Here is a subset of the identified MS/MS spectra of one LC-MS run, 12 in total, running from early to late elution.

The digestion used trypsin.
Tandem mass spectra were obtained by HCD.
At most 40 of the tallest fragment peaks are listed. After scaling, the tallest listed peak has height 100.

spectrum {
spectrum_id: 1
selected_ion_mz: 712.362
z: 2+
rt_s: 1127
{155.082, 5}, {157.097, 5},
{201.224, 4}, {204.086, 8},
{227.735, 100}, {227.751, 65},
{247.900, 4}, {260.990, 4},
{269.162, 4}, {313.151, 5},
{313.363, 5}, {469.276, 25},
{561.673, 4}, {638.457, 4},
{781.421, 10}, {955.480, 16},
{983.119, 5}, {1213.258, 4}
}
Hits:
1. GPSQVSSPSQPPQK, fairly confident
Matched peaks: b2 = 155.082, PSQ internal = 313.151, y4 = 469.276, y7 = 781.421, y9 = 955.480

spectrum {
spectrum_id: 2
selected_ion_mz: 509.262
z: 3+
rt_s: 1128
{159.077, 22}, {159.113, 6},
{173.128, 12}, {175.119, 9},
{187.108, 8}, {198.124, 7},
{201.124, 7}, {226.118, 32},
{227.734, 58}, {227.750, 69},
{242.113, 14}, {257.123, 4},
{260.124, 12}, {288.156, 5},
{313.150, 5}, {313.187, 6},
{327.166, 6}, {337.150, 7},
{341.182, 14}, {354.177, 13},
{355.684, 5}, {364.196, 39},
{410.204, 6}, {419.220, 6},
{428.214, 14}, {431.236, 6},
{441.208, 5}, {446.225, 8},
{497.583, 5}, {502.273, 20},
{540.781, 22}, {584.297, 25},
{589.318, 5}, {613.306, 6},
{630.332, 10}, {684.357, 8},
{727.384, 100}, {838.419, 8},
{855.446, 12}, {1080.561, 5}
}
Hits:
1. SATVSPQQPQAQQR, confident
Matched peaks: b2 = 159.077, VS-CO internal = 159.113, TV-CO internal = 173.128, y1 = 175.119, VS internal = 187.108, PQ-CO internal = 198.124, TV internal = 201.124, PQ internal = 226.118, b3-H2O = 242.113, QQ internal = 257.123, b3 = 260.124, TVS internal = 288.156, SPQ internal = 313.150, b4-H2O = 341.182, PQQ internal = 354.177, y6-NH3++ = 355.684, y6++ = 364.196, b5-H2O = 428.214, y3 = 431.236, SPQQ internal = 441.208, b5 = 446.225, y4 = 502.273, y9++ = 540.781, y10++ = 584.297, y5-NH3 = 613.306, y5 = 630.332, y12++ = 684.357, y6 = 727.384, y7-NH3 = 838.419, y7 = 855.446, y9 = 1080.561

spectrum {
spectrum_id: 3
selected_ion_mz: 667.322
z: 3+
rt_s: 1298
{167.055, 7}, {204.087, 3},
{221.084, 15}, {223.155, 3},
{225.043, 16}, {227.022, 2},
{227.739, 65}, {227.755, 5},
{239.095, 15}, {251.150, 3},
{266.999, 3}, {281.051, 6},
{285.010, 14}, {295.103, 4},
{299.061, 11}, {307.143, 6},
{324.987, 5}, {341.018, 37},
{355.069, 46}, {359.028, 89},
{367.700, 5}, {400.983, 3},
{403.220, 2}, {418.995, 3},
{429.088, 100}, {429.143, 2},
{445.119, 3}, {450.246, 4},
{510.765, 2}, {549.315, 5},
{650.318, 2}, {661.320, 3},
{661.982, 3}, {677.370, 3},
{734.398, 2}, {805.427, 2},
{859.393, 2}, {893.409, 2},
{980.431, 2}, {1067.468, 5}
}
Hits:
1. HIAQVQGAQSSDQTEIC[Carbamidomethyl]K, fairly confident
Matched peaks: a2 = 223.155, b2 = 251.150, y2 = 307.143, b7++ = 367.700, b8++ = 403.220, b4 = 450.246, b10++ = 510.765, b5 = 549.315, y5 = 650.318, parent-H2O+++ = 661.320, b6 = 677.370, b7 = 734.398, b8 = 805.427, y7 = 893.409, y8 = 980.431, y9 = 1067.468

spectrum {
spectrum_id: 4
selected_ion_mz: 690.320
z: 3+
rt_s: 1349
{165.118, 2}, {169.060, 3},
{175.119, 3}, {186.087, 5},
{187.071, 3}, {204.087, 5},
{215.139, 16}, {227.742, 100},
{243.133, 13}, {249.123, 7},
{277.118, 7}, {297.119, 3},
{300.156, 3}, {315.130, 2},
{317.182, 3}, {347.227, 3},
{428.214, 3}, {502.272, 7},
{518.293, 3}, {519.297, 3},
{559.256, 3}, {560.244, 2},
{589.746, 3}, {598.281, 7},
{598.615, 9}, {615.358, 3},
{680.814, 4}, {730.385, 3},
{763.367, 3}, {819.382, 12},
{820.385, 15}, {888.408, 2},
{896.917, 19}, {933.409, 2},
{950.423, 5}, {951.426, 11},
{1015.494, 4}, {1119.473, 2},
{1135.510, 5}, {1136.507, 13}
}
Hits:
1. FEPGTHEQQGGGNDIGGVNR, fairly confident
Matched peaks: y1 = 175.119, a2 = 249.123, b2 = 277.118, y5 = 502.272, y18+++ = 598.281, y18+++ isotope = 598.615, y6 = 615.358, y7 = 730.385, y18-NH3++ = 888.408, y18++ = 896.917, y11 = 1015.494
Likely also present: LEGQMGEDGNSIK [z=2] - b2 = 243.133, b3 = 300.156, y3 = 347.227, b4 = 428.214, y5 = 518.293, b5 = 559.256, y8 = 819.382, y9 = 950.423, y11 = 1135.510

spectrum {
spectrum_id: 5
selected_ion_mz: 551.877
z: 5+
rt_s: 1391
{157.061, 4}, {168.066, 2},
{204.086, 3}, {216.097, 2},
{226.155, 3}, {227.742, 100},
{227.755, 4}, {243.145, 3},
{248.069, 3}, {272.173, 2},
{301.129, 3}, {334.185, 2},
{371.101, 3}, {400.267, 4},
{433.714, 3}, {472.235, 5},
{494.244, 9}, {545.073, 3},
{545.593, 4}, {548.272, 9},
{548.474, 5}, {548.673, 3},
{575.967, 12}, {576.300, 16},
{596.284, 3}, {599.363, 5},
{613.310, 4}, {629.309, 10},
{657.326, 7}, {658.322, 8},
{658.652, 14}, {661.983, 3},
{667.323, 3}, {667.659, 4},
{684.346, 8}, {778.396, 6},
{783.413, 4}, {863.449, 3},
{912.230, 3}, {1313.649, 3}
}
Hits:
1. QIHYAAVSC[Carbamidomethyl]GLNKPGTENSEAQKPR, fairly confident
Matched peaks: y2 = 272.173, y3 = 400.267, parent-H2O^5 = 548.272, parent-NH3^5 = 548.474, parent-NH3^5 isotope = 548.673, y16+++ = 575.967, y16+++ isotope = 576.300, b5-NH3 = 596.284, y5 = 599.363, b5 = 613.310, y17+++ = 629.309, y12++ = 657.326, y18+++ = 658.322, y18+++ isotope = 658.652, b6-NH3 = 667.323, b6 = 684.346, y14++ = 778.396, b7 = 783.413, y16++ = 863.449, y12 = 1313.649

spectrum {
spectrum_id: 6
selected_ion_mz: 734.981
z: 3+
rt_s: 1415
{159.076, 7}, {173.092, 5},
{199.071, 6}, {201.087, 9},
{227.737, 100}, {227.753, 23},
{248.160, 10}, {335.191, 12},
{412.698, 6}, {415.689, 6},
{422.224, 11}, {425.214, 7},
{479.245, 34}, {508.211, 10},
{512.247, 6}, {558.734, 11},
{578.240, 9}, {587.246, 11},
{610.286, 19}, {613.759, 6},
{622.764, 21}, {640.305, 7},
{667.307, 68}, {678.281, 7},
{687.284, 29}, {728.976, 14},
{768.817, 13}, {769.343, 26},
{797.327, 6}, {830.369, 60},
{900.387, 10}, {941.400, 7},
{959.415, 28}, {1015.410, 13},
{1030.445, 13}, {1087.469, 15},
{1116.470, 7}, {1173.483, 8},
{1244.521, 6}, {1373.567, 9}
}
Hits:
1. VSTHSQEMDTGAEYGMGSSTK, confident
Matched peaks: TG internal = 159.076, AE-CO internal = 173.092, AE internal = 201.087, y2 = 248.160, y3 = 335.191, y8++ = 415.689, y4 = 422.224, b4 = 425.214, y5 = 479.245, b9++ = 508.211, b5 = 512.247, b10++ = 558.734, b11-H2O++ = 578.240, b11++ = 587.246, y6 = 610.286, b12-H2O++ = 613.759, b12++ = 622.764, b6 = 640.305, y7 = 667.307, b13-H2O++ = 678.281, b13++ = 687.284, parent-H2O+++ = 728.976, b14++ = 768.817, b7 = 769.343, b15++ = 797.327, y8 = 830.369, b8 = 900.387, y9-H2O = 941.400, y9 = 959.415, b9 = 1015.410, y10 = 1030.445, y11 = 1087.469, b10 = 1116.470, b11 = 1173.483, b12 = 1244.521, b13 = 1373.567

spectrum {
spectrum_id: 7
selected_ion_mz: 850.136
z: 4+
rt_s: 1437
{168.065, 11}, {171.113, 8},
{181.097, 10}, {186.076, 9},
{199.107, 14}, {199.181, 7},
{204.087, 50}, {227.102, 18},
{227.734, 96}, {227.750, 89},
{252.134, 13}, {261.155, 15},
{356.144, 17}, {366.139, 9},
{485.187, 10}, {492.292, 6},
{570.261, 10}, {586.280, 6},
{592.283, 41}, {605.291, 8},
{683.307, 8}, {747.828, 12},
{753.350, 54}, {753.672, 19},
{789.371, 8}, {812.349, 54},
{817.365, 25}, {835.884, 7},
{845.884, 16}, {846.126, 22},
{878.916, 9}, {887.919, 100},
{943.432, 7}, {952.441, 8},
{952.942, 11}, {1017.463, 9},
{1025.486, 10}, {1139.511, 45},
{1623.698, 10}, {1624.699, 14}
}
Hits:
1. LLQHPSTC[Carbamidomethyl]SDPEEEPTAPPAGQHTPDTQDGGK, fairly confident
Matched peaks: PT-CO internal = 171.113, PT-H2O internal = 181.097, PT internal = 199.107, a2 = 199.181, PE internal = 227.102, y3 = 261.155, PEE internal = 356.144, PEEE internal = 485.187, b4 = 492.292, b10++ = 570.261, y18+++ = 592.283, y6 = 605.291, b12++ = 683.307, b13++ = 747.828, y15++ = 753.350, y22+++ = 753.672, b14++ = 812.349, y8 = 817.365, parent-NH3++++ = 845.884, y18-H2O++ = 878.916, y18++ = 887.919, y19-H2O++ = 943.432, y19++ = 952.441, y19++ isotope = 952.942, b10 = 1139.511, b14 = 1623.698, b14 isotope = 1624.699

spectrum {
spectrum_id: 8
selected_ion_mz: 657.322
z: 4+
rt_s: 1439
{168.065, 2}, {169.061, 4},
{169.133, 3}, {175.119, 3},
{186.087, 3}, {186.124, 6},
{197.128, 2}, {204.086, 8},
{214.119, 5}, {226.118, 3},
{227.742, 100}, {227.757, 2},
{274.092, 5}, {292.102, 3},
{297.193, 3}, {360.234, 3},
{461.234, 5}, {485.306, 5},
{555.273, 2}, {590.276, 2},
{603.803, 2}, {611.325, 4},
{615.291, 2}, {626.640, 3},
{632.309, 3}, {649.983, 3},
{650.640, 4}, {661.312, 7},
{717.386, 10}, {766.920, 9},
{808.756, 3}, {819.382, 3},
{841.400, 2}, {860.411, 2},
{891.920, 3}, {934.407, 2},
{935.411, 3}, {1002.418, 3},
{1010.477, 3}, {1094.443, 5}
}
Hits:
1. KVPVPAKPETSPSDVC[Carbamidomethyl]DSAAEGEQK, fairly confident
Matched peaks: PAK internal = 297.193, y4 = 461.234, y5 = 590.276, b18+++ = 632.309, y6 = 661.312, b14++ = 717.386, b15++ = 766.920, y8 = 819.382, y9 = 934.407, b20-NH3++ = 1010.477, y10 = 1094.443

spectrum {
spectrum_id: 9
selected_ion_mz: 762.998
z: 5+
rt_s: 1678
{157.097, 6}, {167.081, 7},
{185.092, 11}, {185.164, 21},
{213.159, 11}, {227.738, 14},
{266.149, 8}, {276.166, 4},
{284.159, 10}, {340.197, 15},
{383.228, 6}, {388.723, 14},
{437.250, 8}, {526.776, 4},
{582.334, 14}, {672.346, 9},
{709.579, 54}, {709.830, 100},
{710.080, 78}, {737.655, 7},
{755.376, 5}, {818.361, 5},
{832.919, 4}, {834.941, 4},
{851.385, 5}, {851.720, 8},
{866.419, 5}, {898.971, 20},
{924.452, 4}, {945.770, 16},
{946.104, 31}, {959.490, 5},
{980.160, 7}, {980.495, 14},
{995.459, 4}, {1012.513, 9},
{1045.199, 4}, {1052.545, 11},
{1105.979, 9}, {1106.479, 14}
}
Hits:
1. TNRPLPPPPSQRPTEQPPGVGQVQEAPSIGVNNSHK, fairly confident
Matched peaks: b6++ = 340.197, b7++ = 388.723, b8++ = 437.250, y10++ = 526.776, b5 = 582.334, y20+++ = 672.346, y7 = 755.376, y16++ = 832.919, b15++ = 834.941, b16++ = 898.971, y19++ = 959.490, y28+++ = 980.160, y28+++ isotope = 980.495, y29+++ = 1012.513, y10 = 1052.545

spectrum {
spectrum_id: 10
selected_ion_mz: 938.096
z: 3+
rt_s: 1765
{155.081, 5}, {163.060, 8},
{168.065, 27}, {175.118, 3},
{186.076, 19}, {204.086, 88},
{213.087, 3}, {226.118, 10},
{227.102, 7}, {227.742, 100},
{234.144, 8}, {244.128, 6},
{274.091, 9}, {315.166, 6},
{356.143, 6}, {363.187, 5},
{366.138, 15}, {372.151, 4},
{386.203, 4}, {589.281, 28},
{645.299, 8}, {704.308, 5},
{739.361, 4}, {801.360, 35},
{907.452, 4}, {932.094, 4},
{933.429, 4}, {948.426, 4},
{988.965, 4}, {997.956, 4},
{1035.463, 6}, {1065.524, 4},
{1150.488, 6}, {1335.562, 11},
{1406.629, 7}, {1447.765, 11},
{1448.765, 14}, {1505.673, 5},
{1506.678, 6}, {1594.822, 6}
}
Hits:
1. ATAAASGTTSSSNTVVAGQDSFPDPEESK, confident
Matched peaks: b2-H2O = 155.081, b3-H2O = 226.118, y2 = 234.144, b3 = 244.128, b4 = 315.166, PEE internal = 356.143, y3 = 363.187, AGQD internal = 372.151, b5 = 386.203, y5 = 589.281, y6 = 704.308, y7 = 801.360, parent-H2O+++ = 932.094, y8 = 948.426, y9 = 1035.463, y10 = 1150.488, y12 = 1335.562, parent++ = 1406.629, y14 = 1505.673, y14 isotope = 1506.678

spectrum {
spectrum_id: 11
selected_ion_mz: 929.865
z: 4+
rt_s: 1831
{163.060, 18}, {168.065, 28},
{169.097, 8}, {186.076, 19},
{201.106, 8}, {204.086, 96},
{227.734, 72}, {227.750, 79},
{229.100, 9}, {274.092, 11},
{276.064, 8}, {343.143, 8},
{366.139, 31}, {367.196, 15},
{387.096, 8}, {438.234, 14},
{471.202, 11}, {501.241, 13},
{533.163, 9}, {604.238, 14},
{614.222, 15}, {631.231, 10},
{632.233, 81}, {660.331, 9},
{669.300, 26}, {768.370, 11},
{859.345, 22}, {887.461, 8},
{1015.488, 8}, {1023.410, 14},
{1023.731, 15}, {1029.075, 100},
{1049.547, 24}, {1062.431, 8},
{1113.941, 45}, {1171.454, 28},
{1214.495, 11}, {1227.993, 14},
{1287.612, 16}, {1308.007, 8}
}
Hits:
1. GAEC[Carbamidomethyl]DVPMNQC[Carbamidomethyl]IDPSC[Carbamidomethyl]GGHGSC[Carbamidomethyl]IDGNC[Carbamidomethyl]VC[Carbamidomethyl]AAGYK, fairly confident
Matched peaks: PMN internal = 343.143, y3 = 367.196, y4 = 438.234, PMNQ internal = 471.202, b5 = 533.163, a6 = 604.238, b6-H2O = 614.222, PMNQC[Carbamidomethyl] internal = 631.231, b6 = 632.233, y6 = 669.300, y7 = 768.370, y28+++ = 1029.075, y21++ = 1113.941, y22++ = 1171.454, y11 = 1214.495, y23++ = 1227.993, y24++ = 1308.007

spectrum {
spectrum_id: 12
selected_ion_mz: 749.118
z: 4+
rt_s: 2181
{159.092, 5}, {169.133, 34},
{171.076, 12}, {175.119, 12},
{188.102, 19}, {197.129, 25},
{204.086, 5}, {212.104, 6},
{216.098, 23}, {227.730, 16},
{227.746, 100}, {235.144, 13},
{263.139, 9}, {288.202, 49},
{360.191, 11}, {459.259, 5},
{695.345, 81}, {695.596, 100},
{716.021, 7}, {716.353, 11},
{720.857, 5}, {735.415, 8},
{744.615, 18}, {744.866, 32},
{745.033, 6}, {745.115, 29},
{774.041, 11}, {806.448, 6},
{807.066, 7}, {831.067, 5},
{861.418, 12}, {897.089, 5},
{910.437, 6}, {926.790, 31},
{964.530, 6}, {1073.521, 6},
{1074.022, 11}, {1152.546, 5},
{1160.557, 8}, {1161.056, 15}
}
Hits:
1. NTPVYVSSPTWENHNGVFSAAGFKDIR, fairly confident
Matched peaks: Imm-W = 159.092, y1 = 175.119, a2 = 188.102, b2 = 216.098, y2 = 288.202, PVY internal = 360.191, PVYV internal = 459.259, y25++++ = 695.345, y25++++ isotope = 695.596, y19+++ = 716.021, y19+++ isotope = 716.353, y6 = 735.415, parent-H2O++++ = 744.615, parent-NH3++++ = 744.866, y20+++ = 745.033, parent-NH3++++ isotope = 745.115, y21+++ = 774.041, y7 = 806.448, y22+++ = 807.066, y23+++ = 861.418, y25+++ = 926.790, y9 = 964.530, y19++ = 1073.521, y19++ isotope = 1074.022, y21++ = 1160.557, y21++ isotope = 1161.056